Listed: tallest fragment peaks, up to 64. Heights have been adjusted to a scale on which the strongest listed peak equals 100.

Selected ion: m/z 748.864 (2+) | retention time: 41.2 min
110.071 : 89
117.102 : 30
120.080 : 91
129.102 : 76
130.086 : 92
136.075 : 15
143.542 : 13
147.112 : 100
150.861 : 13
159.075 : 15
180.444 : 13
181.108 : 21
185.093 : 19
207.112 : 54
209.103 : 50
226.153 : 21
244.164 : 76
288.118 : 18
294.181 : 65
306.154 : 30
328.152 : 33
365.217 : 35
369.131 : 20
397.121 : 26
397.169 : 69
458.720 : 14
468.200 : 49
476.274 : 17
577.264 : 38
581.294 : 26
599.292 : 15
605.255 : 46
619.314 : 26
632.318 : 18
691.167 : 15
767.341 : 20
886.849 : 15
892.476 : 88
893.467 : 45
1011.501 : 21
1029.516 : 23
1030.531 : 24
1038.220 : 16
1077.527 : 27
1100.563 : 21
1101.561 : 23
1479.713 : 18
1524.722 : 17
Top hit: VC(cam)HAHPTLSEAFK [0.99]
Modifications: carbamidomethylation on C2
Molecular formula: C66H101N19O19S
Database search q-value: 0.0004
Source protein: Dihydrolipoyl dehydrogenase (DASC09_015950, A0AAV5QH61)
Precursor neutral mass: 1495.713 Da
Stretches of unproven order: V1-C2, P6-L8, S9-E10
Peak annotations:
110.071 : 89 <Imm-H>
117.102 : 30 <unassigned>
120.080 : 91 <Imm-F>
129.102 : 76 <y1-H2O>
130.086 : 92 <y1-NH3>
136.075 : 15 <unassigned>
143.542 : 13 <unassigned>
147.112 : 100 <y1>
150.861 : 13 <unassigned>
159.075 : 15 <unassigned>
180.444 : 13 <unassigned>
181.108 : 21 <internal-HA-CO>
185.093 : 19 <unassigned>
207.112 : 54 <unassigned>
209.103 : 50 <internal-HA>
226.153 : 21 <unassigned>
244.164 : 76 <unassigned>
288.118 : 18 <internal-SEA>
294.181 : 65 <y2>
306.154 : 30 <internal-AHP>
328.152 : 33 <unassigned>
365.217 : 35 <y3>
369.131 : 20 <internal-C(cam)HA>
397.121 : 26 <unassigned>
397.169 : 69 <b3>
458.720 : 14 <b8^2+>
468.200 : 49 <b4>
476.274 : 17 <unassigned>
577.264 : 38 <a5>
581.294 : 26 <y5>
599.292 : 15 <unassigned>
605.255 : 46 <b5>
619.314 : 26 <y11^2+>
632.318 : 18 <unassigned>
691.167 : 15 <unassigned>
767.341 : 20 <unassigned>
886.849 : 15 <unassigned>
892.476 : 88 <y8>
893.467 : 45 <unassigned>
1011.501 : 21 <unassigned>
1029.516 : 23 <y9>
1030.531 : 24 <unassigned>
1038.220 : 16 <unassigned>
1077.527 : 27 <unassigned>
1100.563 : 21 <y10>
1101.561 : 23 <y10 13C>
1479.713 : 18 <unassigned>
1524.722 : 17 <unassigned>

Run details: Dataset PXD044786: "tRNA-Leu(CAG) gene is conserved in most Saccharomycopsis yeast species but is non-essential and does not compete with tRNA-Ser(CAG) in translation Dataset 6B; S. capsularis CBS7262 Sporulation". The origin of the sample is Saccharomycopsis capsularis. Protease used: trypsin. Spectra were acquired by HCD fragmentation; the instrument was Q Exactive.